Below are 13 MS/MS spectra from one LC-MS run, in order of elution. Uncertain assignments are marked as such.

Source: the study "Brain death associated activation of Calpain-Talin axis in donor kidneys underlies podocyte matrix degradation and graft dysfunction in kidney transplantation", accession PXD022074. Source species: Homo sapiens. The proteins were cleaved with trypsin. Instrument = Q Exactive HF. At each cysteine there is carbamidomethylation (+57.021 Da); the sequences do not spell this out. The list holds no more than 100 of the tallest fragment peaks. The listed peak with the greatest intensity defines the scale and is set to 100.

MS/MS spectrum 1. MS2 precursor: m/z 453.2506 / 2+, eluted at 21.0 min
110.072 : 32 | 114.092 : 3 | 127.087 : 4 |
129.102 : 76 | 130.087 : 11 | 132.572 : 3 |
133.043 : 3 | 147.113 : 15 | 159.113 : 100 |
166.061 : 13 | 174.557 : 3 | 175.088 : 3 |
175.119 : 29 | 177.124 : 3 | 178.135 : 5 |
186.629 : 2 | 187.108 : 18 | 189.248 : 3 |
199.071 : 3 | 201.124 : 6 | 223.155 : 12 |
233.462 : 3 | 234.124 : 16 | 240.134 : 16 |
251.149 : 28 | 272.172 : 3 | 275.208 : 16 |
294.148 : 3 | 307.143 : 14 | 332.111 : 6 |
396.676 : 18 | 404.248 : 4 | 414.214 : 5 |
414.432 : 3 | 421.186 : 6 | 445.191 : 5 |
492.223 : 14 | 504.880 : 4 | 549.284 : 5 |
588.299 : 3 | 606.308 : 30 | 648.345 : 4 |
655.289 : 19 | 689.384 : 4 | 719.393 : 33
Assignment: SVISDEKK - 98%
Formula: C38H68N10O15
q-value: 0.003
Protein: Synemin (SYNM, O15061)
Taxon: Homo sapiens
Fragment annotation: 129.102 y1-18 | 130.087 y1-17 | 147.113 y1 | 159.113 a2 | 187.108 b2 | 275.208 y2 | 332.111 SDE internal | 404.248 y3 | 445.191 ISDE internal | 588.299 y5-18 | 606.308 y5 | 719.393 y6

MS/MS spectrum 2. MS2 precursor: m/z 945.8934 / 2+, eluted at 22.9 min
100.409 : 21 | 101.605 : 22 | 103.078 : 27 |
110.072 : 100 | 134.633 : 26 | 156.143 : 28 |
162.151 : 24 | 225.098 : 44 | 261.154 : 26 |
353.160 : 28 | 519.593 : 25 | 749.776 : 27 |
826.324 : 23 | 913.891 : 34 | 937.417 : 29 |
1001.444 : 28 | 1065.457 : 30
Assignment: HSQTDQEPM[Oxidation]CPVGM[Oxidation]NK - 90%
Formula: C74H119N23O29S3
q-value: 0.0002
Protein: Collagen alpha-2(IV) chain (COL4A2, P08572)
Taxon: Homo sapiens
Fragment annotation: 110.072 H immonium | 225.098 b2 | 261.154 y2 | 353.160 b3 | 826.324 b7 | 913.891 p-64^2 | 1065.457 y9

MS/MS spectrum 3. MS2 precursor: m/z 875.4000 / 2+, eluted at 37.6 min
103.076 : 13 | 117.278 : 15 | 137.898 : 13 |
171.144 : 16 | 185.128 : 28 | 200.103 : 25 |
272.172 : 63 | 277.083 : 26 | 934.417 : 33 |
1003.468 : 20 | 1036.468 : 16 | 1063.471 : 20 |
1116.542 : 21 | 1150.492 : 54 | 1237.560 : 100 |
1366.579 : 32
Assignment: LAAQESSETEDMSVPR - 90%
Formula: C70H116N20O30S
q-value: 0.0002
Protein: WASH complex subunit 2A (WASHC2A, Q641Q2)
Taxon: Homo sapiens
Fragment annotation: 185.128 b2 | 200.103 AQ internal | 272.172 y2 | 1063.471 y9 | 1150.492 y10 | 1366.579 y12

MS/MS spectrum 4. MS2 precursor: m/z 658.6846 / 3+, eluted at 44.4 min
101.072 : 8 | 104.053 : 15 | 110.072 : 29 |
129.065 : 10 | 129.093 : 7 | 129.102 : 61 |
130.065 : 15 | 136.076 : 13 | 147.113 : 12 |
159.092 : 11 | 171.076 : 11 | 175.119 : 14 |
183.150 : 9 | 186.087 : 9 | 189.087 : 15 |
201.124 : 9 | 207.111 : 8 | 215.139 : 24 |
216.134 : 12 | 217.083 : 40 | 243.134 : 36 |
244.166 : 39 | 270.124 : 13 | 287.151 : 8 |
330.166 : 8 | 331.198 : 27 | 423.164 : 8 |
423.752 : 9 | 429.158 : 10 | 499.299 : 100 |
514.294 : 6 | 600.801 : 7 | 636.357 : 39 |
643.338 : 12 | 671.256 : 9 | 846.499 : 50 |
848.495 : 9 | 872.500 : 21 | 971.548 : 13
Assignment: TDLEITDSKVSNLQVSPK - 90%
Formula: C84H144N22O32
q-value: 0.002
Protein: Phosphatidylinositol 4-phosphate 3-kinase C2 domain-containing subunit alpha (PIK3C2A, O00443)
Taxon: Homo sapiens
Fragment annotation: 101.072 Q immonium | 129.102 y1-18 | 147.113 y1 | 189.087 a2 | 217.083 b2 | 244.166 y2 | 330.166 b3 | 331.198 y3 | 971.548 y9

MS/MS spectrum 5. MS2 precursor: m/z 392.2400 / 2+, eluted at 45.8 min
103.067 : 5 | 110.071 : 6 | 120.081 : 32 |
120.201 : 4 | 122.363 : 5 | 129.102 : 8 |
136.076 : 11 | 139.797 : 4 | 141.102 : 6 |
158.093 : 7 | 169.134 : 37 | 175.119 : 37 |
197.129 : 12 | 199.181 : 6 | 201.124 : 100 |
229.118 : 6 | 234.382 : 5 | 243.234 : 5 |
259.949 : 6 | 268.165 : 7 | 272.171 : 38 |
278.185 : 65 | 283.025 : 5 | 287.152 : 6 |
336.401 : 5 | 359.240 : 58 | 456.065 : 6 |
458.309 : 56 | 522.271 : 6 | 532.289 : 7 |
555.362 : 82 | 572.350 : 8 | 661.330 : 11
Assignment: DLPVALR - 95%
Formula: C35H62N10O10
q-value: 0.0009
Protein: Angiotensin-converting enzyme (ACE, P12821)
Taxon: Homo sapiens
Fragment annotation: 158.093 y1-17 | 169.134 PV-28 internal | 175.119 y1 | 197.129 PV internal | 201.124 a2 | 229.118 b2 | 268.165 PVA internal | 278.185 y5^2 | 359.240 y3 | 458.309 y4 | 555.362 y5

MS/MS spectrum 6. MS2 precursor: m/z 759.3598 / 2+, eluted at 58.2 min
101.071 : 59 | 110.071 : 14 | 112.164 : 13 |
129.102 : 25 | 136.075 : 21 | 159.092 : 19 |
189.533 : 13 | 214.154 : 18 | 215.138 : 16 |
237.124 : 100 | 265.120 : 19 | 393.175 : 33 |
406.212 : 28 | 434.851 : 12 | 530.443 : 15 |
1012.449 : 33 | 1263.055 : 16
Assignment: TYQIGWDTFCVK - 90%
Formula: C70H100N16O20S
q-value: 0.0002
Protein: Collagen alpha-1(XII) chain (COL12A1, Q99715)
Taxon: Homo sapiens
Fragment annotation: 101.071 Q immonium | 129.102 y1-18 | 136.075 Y immonium | 159.092 W immonium | 237.124 a2 | 265.120 b2 | 393.175 b3 | 406.212 y3 | 1012.449 y8

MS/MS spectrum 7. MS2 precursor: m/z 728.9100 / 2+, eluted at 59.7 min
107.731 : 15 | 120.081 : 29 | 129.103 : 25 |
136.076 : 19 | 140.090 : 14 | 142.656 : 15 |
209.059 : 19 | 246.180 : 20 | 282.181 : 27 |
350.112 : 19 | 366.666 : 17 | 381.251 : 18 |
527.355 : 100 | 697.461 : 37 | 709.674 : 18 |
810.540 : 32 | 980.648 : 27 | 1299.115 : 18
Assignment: GNM[Oxidation]GTGILGLPLAVK - 90%
Formula: C64H113N17O19S
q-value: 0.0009
Protein: Proton-coupled amino acid transporter 2 (SLC36A2, Q495M3)
Taxon: Homo sapiens
Fragment annotation: 129.103 y1-18 | 246.180 y2 | 282.181 PLA internal | 381.251 LGLP internal | 527.355 y5 | 697.461 y7 | 810.540 y8 | 980.648 y10

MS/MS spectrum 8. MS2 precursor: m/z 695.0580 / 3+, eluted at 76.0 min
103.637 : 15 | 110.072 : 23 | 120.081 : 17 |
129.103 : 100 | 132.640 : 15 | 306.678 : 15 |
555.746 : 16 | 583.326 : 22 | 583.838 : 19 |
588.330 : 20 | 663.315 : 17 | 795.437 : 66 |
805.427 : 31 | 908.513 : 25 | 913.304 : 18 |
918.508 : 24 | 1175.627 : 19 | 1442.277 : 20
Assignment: LREEGPIIKEISDLMLAR - 60%
Fragment annotation: 583.326 b10^2 | 588.330 y10^2 | 795.437 b7 | 805.427 y7 | 908.513 b8 | 918.508 y8 | 1175.627 y10

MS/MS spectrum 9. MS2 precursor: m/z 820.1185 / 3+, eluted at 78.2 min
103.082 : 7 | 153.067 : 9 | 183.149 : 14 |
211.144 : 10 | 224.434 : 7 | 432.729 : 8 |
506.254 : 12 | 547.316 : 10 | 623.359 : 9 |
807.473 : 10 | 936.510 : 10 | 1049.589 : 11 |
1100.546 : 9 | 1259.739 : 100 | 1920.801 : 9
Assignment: LTHISATASM[Oxidation]AVPLLEFLSTLAR - 90%
Formula: C110H184N28O33S
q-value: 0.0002
Protein: Tuberin (TSC2, P49815)
Taxon: Homo sapiens
Fragment annotation: 183.149 PL-28 internal | 211.144 PL internal | 432.729 b9-18^2 | 506.254 b10-18^2 | 547.316 y5 | 623.359 b6 | 807.473 y7 | 936.510 y8 | 1049.589 y9 | 1100.546 b11 | 1259.739 y11

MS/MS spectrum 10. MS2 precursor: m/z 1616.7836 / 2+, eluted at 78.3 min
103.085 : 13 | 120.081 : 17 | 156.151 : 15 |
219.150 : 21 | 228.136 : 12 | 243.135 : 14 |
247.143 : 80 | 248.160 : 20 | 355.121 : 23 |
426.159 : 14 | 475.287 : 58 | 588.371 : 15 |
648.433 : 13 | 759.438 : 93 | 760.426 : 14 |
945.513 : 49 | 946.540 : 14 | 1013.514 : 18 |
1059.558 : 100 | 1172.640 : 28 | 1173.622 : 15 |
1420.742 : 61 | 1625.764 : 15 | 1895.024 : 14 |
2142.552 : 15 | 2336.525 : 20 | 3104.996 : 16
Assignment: VFIEGADAETFSEGEMVTFINWGNLNITK - 90%
Formula: C146H218N34O47S
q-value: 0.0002
Protein: Bifunctional glutamate/proline--tRNA ligase (EPRS1, P07814)
Taxon: Homo sapiens
Fragment annotation: 120.081 F immonium | 219.150 a2 | 243.135 IE internal | 247.143 b2 | 248.160 y2 | 475.287 y4 | 588.371 y5 | 759.438 y7 | 945.513 y8 | 1059.558 y9 | 1172.640 y10

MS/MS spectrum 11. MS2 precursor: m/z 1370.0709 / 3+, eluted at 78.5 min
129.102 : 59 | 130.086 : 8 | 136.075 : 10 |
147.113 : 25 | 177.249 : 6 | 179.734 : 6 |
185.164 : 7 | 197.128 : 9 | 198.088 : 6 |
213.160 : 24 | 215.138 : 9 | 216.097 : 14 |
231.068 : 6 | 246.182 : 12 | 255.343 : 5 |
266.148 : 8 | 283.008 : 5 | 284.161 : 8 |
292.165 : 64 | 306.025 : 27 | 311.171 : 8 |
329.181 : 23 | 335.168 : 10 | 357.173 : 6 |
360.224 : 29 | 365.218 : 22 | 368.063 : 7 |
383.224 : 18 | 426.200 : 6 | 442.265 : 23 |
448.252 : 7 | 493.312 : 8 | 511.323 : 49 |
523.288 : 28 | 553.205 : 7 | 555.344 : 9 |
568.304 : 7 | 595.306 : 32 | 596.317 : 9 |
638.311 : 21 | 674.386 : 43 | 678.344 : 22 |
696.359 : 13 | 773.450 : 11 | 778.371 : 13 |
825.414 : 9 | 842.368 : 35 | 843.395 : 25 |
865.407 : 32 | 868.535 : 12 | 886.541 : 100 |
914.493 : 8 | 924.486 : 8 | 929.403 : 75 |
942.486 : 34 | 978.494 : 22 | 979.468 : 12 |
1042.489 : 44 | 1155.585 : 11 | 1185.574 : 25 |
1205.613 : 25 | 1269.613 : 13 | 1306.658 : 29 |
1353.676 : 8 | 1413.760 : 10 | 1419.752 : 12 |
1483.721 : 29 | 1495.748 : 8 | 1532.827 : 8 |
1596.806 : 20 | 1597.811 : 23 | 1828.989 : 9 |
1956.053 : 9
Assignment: IVYKPVSVPGPTLETFVGADINTILITNLLSGM[Oxidation]DYNVK - 90%
Formula: C188H303N43O57S
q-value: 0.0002
Protein: Collagen alpha-1(XIV) chain (COL14A1, Q05707)
Taxon: Homo sapiens
Fragment annotation: 129.102 y1-18 | 130.086 y1-17 | 136.075 Y immonium | 147.113 y1 | 185.164 a2 | 213.160 b2 | 246.182 y2 | 266.148 PVS-18 internal | 284.161 PVS internal | 311.171 INT-18 internal | 329.181 INT internal | 360.224 y3 | 442.265 INTI internal | 523.288 y4 | 595.306 PGPTLE internal | 638.311 y5 | 778.371 y7-64 | 842.368 y7 | 865.407 y8-64 | 868.535 b8-18 | 886.541 b8 | 929.403 y8 | 978.494 y9-64 | 1042.489 y9 | 1155.585 y10 | 1205.613 y11-64 | 1269.613 y11 | 1306.658 y12-64 | 1419.752 y13-64 | 1532.827 y14-64

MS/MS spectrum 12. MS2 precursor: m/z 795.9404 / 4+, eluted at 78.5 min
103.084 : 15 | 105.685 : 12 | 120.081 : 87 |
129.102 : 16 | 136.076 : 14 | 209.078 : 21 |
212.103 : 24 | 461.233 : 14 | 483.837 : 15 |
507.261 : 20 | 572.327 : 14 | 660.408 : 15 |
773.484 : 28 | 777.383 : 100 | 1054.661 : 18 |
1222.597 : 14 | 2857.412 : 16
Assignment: KLYLAALPLAFEALIPNLDEIDHLSCIK - 60%
Fragment annotation: 120.081 F immonium | 129.102 y1-18 | 136.076 Y immonium | 212.103 PN internal | 507.261 y4 | 660.408 b6 | 773.484 b7 | 777.383 y13^2 | 1054.661 b10

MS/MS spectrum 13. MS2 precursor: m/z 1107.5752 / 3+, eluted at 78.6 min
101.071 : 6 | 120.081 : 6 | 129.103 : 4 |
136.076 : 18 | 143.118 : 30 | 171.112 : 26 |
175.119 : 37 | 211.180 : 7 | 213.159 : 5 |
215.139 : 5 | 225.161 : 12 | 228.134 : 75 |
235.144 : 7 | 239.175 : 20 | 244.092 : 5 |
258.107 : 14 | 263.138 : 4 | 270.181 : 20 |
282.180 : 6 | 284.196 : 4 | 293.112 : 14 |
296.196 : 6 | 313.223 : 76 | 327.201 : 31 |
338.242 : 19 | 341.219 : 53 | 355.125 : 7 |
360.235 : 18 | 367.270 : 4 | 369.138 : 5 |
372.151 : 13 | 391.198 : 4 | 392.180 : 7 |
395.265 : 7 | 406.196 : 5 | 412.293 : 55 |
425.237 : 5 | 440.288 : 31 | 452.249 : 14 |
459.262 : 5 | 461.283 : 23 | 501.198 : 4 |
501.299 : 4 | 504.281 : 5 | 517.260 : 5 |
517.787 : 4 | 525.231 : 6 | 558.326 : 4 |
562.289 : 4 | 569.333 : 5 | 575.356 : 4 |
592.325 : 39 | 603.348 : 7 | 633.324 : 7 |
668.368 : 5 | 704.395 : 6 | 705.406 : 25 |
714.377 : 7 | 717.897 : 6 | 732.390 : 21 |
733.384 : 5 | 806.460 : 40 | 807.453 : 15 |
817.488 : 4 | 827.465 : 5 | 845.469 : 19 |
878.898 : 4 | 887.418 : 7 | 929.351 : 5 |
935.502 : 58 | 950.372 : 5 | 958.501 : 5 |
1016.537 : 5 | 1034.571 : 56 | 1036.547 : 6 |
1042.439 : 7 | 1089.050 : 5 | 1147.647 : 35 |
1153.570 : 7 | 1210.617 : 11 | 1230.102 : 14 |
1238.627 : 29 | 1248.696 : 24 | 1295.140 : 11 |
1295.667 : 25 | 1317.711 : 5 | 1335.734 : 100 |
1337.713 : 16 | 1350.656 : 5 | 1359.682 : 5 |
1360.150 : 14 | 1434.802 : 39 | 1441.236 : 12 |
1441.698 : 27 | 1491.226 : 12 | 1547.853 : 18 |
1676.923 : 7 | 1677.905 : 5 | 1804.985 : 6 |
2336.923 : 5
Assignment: GLGLVYELGNEQDQQELVSTLVETLMTGKR - 99%
Formula: C143H238N38O50S
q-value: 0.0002
Protein: Proteasome adapter and scaffold protein ECM29 (ECPAS, Q5VYK3)
Taxon: Homo sapiens
Fragment annotation: 101.071 Q immonium | 136.076 Y immonium | 143.118 a2 | 171.112 b2 | 175.119 y1 | 213.159 LV internal | 215.139 TL internal | 228.134 b3 | 235.144 VY-28 internal | 244.092 NE internal | 258.107 EQ internal | 263.138 VY internal | 270.181 GLV internal | 284.196 LGL internal | 293.112 YE internal | 313.223 a4 | 341.219 b4 | 360.235 y3 | 372.151 NEQ internal | 392.180 VYE internal | 406.196 YEL internal | 412.293 a5 | 440.288 b5 | 461.283 y4 | 517.787 y9^2 | 575.356 a6 | 592.325 y5 | 603.348 b6 | 668.368 y12^2 | 704.395 a7 | 705.406 y6 | 714.377 b7-18 | 717.897 y13^2 | 732.390 b7 | 806.460 y7 | 827.465 b8-18 | 845.469 b8 | 935.502 y8 | 958.501 y17-17^2 | 1016.537 b10 | 1034.571 y9 | 1147.647 y10 | 1230.102 y22-17^2 | 1238.627 y22^2 | 1248.696 y11 | 1295.140 y23^2 | 1317.711 y12-18 | 1335.734 y12 | 1350.656 y24-18^2 | 1359.682 y24^2 | 1434.802 y13 | 1441.236 y25^2 | 1676.923 y15 | 1804.985 y16